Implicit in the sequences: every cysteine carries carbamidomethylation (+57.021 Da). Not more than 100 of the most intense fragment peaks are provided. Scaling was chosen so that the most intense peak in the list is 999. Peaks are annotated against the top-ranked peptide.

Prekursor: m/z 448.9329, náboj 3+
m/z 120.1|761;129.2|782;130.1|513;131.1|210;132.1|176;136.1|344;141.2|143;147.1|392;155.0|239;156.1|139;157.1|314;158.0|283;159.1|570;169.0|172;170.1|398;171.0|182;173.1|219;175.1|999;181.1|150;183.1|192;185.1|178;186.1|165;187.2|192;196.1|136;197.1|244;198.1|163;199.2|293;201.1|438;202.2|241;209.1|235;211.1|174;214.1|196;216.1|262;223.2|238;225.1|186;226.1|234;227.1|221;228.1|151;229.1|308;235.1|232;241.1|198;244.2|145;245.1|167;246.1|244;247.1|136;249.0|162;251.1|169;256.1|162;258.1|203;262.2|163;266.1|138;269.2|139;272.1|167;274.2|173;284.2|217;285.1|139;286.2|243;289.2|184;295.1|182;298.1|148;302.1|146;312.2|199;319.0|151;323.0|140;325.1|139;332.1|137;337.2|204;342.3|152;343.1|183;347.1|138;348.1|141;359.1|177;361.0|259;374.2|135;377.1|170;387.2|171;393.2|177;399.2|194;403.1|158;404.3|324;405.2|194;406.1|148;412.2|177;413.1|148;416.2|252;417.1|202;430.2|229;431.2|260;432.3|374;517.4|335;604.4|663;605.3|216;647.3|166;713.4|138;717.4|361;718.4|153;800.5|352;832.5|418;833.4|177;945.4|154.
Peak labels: y1 +R 175.1, y3 +TK 404.3, y4 +L 517.4, y5 +S 604.4, y6 +I 717.4, y7 +D 832.5, b2 +AS 159.1, y1-H2O 157.1, y2-NH3 286.2, y3-NH3 387.2, y5 isotope 605.3, y6 isotope 718.4, y7 isotope 833.4
Peptide: ASQLLDISLTKR
Match confidence: 99%
Alternative assignments: none
Calculated monoisotopic mass: 1343.7773 Da | Precursor mass error: -0.3 ppm | Intensity explained: 21% | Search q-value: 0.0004 | Protein: DNA mismatch repair protein MutS (mutS, Q9S6P8) | Location: 47-58 | Taxon: Escherichia coli

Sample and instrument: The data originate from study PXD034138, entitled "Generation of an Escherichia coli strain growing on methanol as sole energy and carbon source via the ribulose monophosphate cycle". The sample analysed here came from Escherichia coli. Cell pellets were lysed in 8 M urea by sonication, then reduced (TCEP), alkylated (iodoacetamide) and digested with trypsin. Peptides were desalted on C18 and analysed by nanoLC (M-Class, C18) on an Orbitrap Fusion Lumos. Experimental condition: material: cells. Digestion was done with trypsin. For these measurements the instrument was Orbitrap Fusion Lumos. Fragment masses are of low resolution, good to about 0.5 m/z.